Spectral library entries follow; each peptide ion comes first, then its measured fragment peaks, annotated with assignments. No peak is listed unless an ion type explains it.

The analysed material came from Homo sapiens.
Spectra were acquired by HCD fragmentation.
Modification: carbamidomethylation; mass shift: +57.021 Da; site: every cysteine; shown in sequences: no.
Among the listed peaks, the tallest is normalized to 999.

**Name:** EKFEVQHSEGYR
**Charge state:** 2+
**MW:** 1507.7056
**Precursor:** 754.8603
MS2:
* 110.07	98 immonium H
* 175.12	248 y1
* 240.13	470 b2-18
* 258.14	133 b2
* 277.12	123 internal-FE
* 387.21	100 b3-18
* 395.20	199 y3
* 405.21	254 b3
* 516.24	90 b4-18
* 524.25	90 y4
* 534.26	114 b4
* 552.76	84 y9(2+)
* 611.28	374 y5
* 615.31	69 b5-18
* 626.29	436 y10(2+)
* 633.33	85 b5
* 690.34	189 y11(2+)
* 745.85	999 precursor-18(2+)
* 748.34	537 y6
* 858.39	69 y7-18
* 876.40	641 y7
* 975.46	423 y8
* 1104.51	375 y9
* 1251.57	489 y10
Probability: 99%

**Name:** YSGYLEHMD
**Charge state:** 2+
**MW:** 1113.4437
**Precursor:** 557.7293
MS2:
* 110.07	63 immonium H
* 136.08	999 immonium Y
* 223.11	447 a2
* 233.09	47 b2-18
* 249.10	33 internal-EH-18
* 251.10	188 b2
* 265.09	36 y2
* 267.11	75 internal-EH
* 269.11	74 internal-HM
* 290.11	96 b3-18
* 308.12	57 b3
* 380.19	60 internal-LEH
* 398.15	30 internal-EHM
* 402.14	340 y3
* 511.23	20 internal-LEHM
* 513.18	39 y4-18
* 531.19	102 y4
* 543.26	14 internal-YLEH
* 548.73	14 precursor-18(2+)
* 644.27	172 y5
* 807.33	64 y6
* 846.35	16 y7-18
* 850.37	14 b7
* 864.35	369 y7
* 933.38	42 y8-18
* 951.39	330 y8
Probability: 99%

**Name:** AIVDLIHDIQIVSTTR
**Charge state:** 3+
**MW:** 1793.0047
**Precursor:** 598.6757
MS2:
* 110.07	47 immonium H
* 157.13	999 a2
* 175.12	85 y1
* 185.13	487 b2
* 185.16	71 internal-IV-28
* 213.16	35 internal-IV
* 251.15	37 internal-IH
* 253.09	62 internal-HD
* 276.17	46 y2
* 284.20	57 b3
* 328.19	122 internal-IVD
* 366.18	42 internal-IHD
* 377.21	175 y3
* 393.73	36 y7-18(2+)
* 399.22	44 b4
* 447.22	33 y4-17
* 464.25	991 y4
* 479.26	47 internal-DLIH
* 494.23	50 internal-HDIQ
* 512.31	55 b5
* 559.82	63 b10(2+)
* 563.32	793 y5
* 585.32	203 y10(2+)
* 641.86	35 y11(2+)
* 676.40	491 y6
* 698.40	47 y12(2+)
* 755.92	147 y13(2+)
* 787.44	40 y7-17
* 796.94	44 y14-17(2+)
* 804.46	204 y7
* 805.45	468 y14(2+)
* 877.48	112 b8
* 917.54	105 y8
* 990.56	134 b9
* 1032.57	181 y9
* 1118.62	290 b10
* 1169.63	128 y10
* 1231.71	73 b11
Probability: 99%

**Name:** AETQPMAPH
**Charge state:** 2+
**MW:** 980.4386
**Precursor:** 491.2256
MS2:
* 110.07	40 immonium H
* 156.08	253 y1
* 173.09	253 a2
* 201.09	420 b2
* 212.10	55 internal-TQ-18
* 230.11	303 internal-TQ
* 235.12	180 y2-18
* 253.13	682 y2
* 276.63	47 y5(2+)
* 284.12	63 b3-18
* 300.14	37 internal-PMA
* 324.17	160 y3
* 412.18	69 b4-18
* 552.26	999 y5
* 663.29	133 y6-17
* 781.36	118 y7
Probability: 99%

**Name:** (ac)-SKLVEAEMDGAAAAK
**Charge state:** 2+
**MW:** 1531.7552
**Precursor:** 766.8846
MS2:
* 104.05	33 immonium M
* 129.10	999 y1-18
* 130.09	44 y1-17
* 147.11	119 y1
* 218.15	117 y2
* 240.13	135 b2-18
* 244.09	32 internal-DGA
* 258.14	180 b2
* 289.19	102 y3
* 343.23	40 a3
* 353.22	598 b3-18
* 360.22	53 y4
* 371.23	310 b3
* 442.30	111 a4
* 452.29	51 b4-18
* 470.30	113 b4
* 488.28	404 y6
* 603.31	265 y7
* 734.35	209 y8
* 934.42	251 y10
* 1045.46	170 y11-18
* 1063.48	367 y11
* 1162.54	327 y12
* 1275.61	114 y13
Probability: 99%